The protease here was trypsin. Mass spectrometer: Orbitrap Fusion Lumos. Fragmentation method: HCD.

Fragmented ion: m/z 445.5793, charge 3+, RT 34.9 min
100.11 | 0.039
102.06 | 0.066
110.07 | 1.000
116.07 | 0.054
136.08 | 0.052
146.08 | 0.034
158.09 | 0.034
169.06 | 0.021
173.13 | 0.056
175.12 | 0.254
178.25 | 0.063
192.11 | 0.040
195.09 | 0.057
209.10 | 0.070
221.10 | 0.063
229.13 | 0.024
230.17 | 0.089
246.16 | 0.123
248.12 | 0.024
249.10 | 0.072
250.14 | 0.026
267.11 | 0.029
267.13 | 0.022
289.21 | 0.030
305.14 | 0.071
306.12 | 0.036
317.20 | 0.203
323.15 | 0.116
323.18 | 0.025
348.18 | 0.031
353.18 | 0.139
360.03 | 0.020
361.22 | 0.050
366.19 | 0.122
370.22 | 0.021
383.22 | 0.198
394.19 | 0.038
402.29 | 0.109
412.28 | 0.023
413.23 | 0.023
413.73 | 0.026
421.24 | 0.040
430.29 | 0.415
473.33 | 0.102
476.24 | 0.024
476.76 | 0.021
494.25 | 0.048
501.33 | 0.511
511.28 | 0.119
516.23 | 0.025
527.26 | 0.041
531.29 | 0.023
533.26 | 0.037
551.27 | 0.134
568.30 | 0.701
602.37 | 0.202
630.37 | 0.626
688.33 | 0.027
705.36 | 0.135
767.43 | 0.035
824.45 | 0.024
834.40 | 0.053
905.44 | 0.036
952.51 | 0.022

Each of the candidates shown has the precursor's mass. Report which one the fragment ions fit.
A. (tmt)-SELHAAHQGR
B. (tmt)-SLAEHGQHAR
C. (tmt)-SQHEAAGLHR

(tmt)-SLAEHGQHAR, candidate B. Matching b and y ions: 4 for A, 18 for B and 2 for C.

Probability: 0.99
Interpreted peaks:
* 102.06 = E immonium
* 110.07 = H immonium
* 158.09 = y1-NH3
* 175.12 = y1
* 192.11 = y3^2
* 195.09 = internal HG
* 209.10 = internal HA
* 229.13 = y2-NH3
* 230.17 = tag ion
* 246.16 = y2
* 249.10 = internal EH-H2O
* 267.11 = internal EH
* 289.21 = a1
* 317.20 = b1
* 323.15 = internal HGQ
* 353.18 = y6^2
* 366.19 = y3-NH3
* 383.22 = y3
* 394.19 = internal GQHA
* 402.29 = a2
* 412.28 = b2-H2O
* 430.29 = b2
* 473.33 = a3
* 476.76 = b7^2
* 494.25 = y4-NH3
* 501.33 = b3
* 511.28 = y4
* 551.27 = y5-NH3
* 568.30 = y5
* 602.37 = a4
* 630.37 = b4
* 688.33 = y6-NH3
* 705.36 = y6
* 767.43 = b5
* 824.45 = b6
* 834.40 = y7
* 905.44 = y8
* 952.51 = b7